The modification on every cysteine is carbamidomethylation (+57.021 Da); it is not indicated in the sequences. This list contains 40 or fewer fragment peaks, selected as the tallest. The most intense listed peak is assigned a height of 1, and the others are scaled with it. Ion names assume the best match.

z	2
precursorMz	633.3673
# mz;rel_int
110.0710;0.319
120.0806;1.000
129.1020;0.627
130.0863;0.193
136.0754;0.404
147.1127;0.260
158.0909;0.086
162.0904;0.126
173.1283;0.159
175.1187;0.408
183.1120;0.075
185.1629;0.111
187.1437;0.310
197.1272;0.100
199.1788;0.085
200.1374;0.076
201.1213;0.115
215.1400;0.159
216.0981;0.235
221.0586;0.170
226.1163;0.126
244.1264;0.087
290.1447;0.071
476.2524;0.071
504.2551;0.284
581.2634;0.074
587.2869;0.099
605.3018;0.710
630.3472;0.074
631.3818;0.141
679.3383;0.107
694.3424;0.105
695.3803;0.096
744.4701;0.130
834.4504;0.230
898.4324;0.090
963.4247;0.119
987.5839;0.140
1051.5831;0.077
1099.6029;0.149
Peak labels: 120.0806 [Imm-F]; 175.1187 [y(1)]; 187.1437 [a(2)]; 215.1400 [b(2)]; 197.1272 [b(2)-H2O]; 695.3803 [y(5)]; 158.0909 [y(1)-NH3]; 1051.5831 [y(8)]
ID: TLDKIM(+15.99)ILFR
Confidence: 90%
Modifications: oxidation on M6
Molecular formula: C58H100N14O15S
Share of listed intensity explained: 28%
Cleavages seen: 3 of 9
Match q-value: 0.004
Organism: Homo sapiens
Precursor neutral mass: 1264.720 Da

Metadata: The sample comes from Homo sapiens. Experimental condition: material: integrin adhesion complexes from keratinocytes; time: 72 h culture; extract: DTBP-crosslinked integrin adhesion complex isolation, in-gel trypsin digestion. Digestion: trypsin. Instrument used: Q Exactive HF.